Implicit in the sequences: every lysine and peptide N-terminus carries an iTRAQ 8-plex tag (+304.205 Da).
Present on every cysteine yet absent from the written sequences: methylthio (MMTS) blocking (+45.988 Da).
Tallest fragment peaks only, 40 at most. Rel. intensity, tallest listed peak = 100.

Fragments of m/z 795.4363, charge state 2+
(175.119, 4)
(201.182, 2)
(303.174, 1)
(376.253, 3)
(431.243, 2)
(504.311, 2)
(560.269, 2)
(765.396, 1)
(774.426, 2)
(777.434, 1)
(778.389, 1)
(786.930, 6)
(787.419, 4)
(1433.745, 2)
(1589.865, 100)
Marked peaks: 175.119 = y1; 303.174 = y2; 376.253 = b1; 431.243 = y3; 504.311 = b2; 560.269 = y4; 786.930 = parent-NH3++; 1589.865 = parent
Possible identities:
- AQQLREEQQR (almost certain)
Modified residues: only the fixed ones
Theoretical neutral mass: 1588.8588 Da
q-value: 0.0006
Species: Homo sapiens
Precursor neutral mass: 1588.858 Da

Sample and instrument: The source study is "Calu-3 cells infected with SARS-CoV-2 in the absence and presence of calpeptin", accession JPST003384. Source organism: Homo sapiens. Sample details: strain: Calu-3; material: cells. Enzyme used for proteolysis: trypsin. Mass spectrometer: TripleTOF 5600.